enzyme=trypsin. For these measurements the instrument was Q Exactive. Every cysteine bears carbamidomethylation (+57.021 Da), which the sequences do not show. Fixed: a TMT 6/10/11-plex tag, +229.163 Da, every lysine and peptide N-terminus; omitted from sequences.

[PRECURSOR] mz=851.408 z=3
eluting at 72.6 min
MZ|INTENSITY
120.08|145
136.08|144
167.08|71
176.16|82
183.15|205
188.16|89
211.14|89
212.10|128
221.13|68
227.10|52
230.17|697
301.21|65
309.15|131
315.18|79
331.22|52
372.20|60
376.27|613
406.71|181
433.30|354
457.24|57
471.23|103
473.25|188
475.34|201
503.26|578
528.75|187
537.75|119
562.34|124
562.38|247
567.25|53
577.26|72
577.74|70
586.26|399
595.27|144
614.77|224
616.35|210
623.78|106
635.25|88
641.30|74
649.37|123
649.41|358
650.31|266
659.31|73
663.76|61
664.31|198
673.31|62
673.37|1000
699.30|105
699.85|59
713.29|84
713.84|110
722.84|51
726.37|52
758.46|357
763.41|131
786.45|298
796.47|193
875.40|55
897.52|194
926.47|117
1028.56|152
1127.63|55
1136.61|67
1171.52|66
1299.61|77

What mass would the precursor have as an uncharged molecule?
A neutral mass of 2551.202 Da follows from (m/z − 1.00728) × 3.

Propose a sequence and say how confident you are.
AGDRNS(ph)EDDGVVMTFSSVK [99%]

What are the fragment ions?
120.08 = imm. F; 230.17 = cleaved tag; 301.21 = b1; 315.18 = b4++; 372.20 = b5++; 376.27 = y1; 406.71 = b6-H3PO4++; 471.23 = b7-H3PO4++; 473.25 = b3; 475.34 = y2; 528.75 = b8-H3PO4++; 562.38 = y3; 577.74 = b8++; 586.26 = b9-H3PO4++; 614.77 = b10-H3PO4++; 635.25 = b9++; 649.41 = y4; 663.76 = b10++; 664.31 = b11-H3PO4++; 713.29 = b11++; 713.84 = b12-H3PO4++; 726.37 = b5-NH3; 796.47 = y5; 897.52 = y6; 1028.56 = y7; 1127.63 = y8; 1171.52 = b9-H3PO4